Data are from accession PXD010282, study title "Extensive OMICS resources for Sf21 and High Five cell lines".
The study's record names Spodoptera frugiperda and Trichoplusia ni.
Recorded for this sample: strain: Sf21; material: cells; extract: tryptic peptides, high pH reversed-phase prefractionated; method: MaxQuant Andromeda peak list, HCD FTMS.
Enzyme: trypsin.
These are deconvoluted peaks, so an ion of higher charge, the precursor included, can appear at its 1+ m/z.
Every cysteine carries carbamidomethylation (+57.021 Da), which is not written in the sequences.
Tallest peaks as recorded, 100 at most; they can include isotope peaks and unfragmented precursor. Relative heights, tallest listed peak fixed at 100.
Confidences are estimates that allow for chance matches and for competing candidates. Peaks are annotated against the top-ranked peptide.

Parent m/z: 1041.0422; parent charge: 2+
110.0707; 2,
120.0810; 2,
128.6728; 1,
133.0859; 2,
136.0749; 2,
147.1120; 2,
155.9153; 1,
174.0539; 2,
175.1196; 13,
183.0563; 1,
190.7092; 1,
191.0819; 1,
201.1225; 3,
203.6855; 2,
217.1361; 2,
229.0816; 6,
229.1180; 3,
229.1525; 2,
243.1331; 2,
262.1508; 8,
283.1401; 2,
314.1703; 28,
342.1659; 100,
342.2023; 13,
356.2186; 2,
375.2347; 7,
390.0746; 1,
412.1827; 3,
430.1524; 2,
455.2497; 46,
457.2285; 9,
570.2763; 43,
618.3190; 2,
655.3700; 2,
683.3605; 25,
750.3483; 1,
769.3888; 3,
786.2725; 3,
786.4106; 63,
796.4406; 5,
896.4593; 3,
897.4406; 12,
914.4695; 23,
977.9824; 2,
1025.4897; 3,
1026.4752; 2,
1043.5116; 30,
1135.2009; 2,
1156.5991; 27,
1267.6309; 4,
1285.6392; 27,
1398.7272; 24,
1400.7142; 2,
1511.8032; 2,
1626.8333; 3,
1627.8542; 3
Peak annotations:
ion	m/z
y1+ +R	175.1196
y2+ +S	262.1508
y3+ +I	375.2347
y5+ +NE	618.3190
y7+ +PA	786.4106
y8+ +Q	914.4695
y9+ +E	1043.5116
y10+ +L	1156.5991
y11+ +E	1285.6392
y12+ +L	1398.7272
y13+ +I	1511.8032
y14+ +D	1626.8333
b2+ +(ac)-AD	229.0816
b3+ +I	342.1659
b4+ +L	455.2497
b5+ +D	570.2763
b6+ +I	683.3605
b7+ +L	796.4406
y7-NH3+	769.3888
y8-H2O+	896.4593
y8-NH3+	897.4406
y9-NH3+	1026.4752
y11-H2O+	1267.6309
a3+	314.1703
a6+	655.3700
internal-IS	201.1225
internal-DI	229.1180
internal-LE	243.1331
internal-PAN	283.1401
internal-DIL	342.2023
internal-ILE	356.2186
internal-PANE	412.1827
internal-DILD	457.2285
Assignment: (ac)-ADILDILELEQPANEISR (99%)
Modifications: acetylation on the N-terminus | Monoisotopic mass: 2080.0688 Da | Precursor mass error: +0.5 ppm | Intensity explained: 93% | Bond coverage: 14 of 17 | Order taken from the database: A1-D2, P12-A13, N14-E15